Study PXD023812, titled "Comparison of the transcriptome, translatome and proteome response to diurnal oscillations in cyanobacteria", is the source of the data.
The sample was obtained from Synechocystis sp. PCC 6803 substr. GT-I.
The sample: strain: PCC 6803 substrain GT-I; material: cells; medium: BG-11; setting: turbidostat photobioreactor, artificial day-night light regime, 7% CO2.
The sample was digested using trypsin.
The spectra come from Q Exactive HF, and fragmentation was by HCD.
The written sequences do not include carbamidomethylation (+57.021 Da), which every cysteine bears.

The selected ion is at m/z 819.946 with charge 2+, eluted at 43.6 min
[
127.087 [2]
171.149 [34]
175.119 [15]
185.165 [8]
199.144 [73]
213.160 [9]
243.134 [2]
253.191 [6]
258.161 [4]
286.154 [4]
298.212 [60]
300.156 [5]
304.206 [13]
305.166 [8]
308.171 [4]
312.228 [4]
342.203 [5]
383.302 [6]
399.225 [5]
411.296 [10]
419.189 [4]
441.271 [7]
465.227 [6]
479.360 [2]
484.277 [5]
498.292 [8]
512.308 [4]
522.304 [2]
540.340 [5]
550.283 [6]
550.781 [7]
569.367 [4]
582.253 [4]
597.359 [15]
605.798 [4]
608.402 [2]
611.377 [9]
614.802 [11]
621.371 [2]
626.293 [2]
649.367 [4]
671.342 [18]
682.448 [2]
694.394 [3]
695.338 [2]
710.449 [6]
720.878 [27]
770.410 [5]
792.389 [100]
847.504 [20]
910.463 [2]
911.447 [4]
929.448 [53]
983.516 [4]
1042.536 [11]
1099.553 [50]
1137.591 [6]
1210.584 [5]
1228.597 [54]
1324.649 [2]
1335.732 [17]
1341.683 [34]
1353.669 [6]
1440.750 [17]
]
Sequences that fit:
1. VVVIEGLHPLYDER, probability 99%
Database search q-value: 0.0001
Protein match: Phosphoribulokinase (prk, P37101)
Residues whose order the peaks leave open: none
Fragment annotation:
| m/z | ion |
|---|---|
| 171.15 | a2 |
| 175.12 | y1 |
| 185.17 | int VI-CO |
| 199.14 | b2 |
| 213.16 | int VI |
| 243.13 | int IE |
| 286.15 | y2-H2O |
| 298.21 | b3 |
| 300.16 | int IEG |
| 308.17 | int GLH |
| 312.23 | int VVI |
| 342.20 | int VIE |
| 383.30 | a4 |
| 399.23 | int VIEG |
| 411.30 | b4 |
| 419.19 | y3 |
| 441.27 | int VVIE |
| 465.23 | y7++ |
| 540.34 | b5 |
| 550.28 | y9++ |
| 550.78 | y9++ iso1 |
| 569.37 | a6 |
| 582.25 | y4 |
| 597.36 | b6 |
| 605.80 | y10-H2O++ |
| 614.80 | y10++ |
| 671.34 | y11++ |
| 682.45 | a7 |
| 695.34 | y5 |
| 710.45 | b7 |
| 720.88 | y12++ |
| 770.41 | y13++ |
| 792.39 | y6 |
| 847.50 | b8 |
| 929.45 | y7 |
| 1042.54 | y8 |
| 1099.55 | y9 |
| 1210.58 | y10-H2O |
| 1228.60 | y10 |
| 1324.65 | y11-NH3 |
| 1335.73 | b12 |
| 1341.68 | y11 |
| 1440.75 | y12 |